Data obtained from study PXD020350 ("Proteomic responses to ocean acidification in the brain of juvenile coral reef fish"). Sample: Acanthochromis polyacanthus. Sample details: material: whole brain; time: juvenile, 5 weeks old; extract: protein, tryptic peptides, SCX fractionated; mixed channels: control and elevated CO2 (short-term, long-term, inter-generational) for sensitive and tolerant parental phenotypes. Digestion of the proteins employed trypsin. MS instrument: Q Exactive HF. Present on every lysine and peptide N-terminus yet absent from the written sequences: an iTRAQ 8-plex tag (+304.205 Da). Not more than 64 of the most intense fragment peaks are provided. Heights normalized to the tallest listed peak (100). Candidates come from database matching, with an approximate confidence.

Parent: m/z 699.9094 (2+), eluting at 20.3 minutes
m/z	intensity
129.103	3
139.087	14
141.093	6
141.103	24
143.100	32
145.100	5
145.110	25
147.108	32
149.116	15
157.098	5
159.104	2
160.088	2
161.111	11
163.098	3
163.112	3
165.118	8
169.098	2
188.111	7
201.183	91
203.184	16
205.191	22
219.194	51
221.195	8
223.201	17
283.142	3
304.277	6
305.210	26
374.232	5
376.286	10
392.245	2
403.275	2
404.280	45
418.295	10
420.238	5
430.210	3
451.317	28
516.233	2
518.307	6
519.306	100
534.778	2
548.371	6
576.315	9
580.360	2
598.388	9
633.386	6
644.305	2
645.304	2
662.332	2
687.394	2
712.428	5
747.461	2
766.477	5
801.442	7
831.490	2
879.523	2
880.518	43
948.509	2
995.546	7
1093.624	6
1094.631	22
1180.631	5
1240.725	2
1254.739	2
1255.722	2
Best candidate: VDPANFK
Certainty: 0.99
PTMs: only the fixed ones
Calculated monoisotopic mass: 1397.8128 Da
Mass error: -6.1 ppm
Share of listed intensity explained: 35%
Labelled peaks: 305.21 tag ion; 376.29 a1; 404.28 b1; 430.21 internal PANF; 451.32 y1; 519.31 b2; 598.39 y2; 687.39 b4; 712.43 y3; 801.44 b5; 880.52 y5; 948.51 b6; 995.55 y6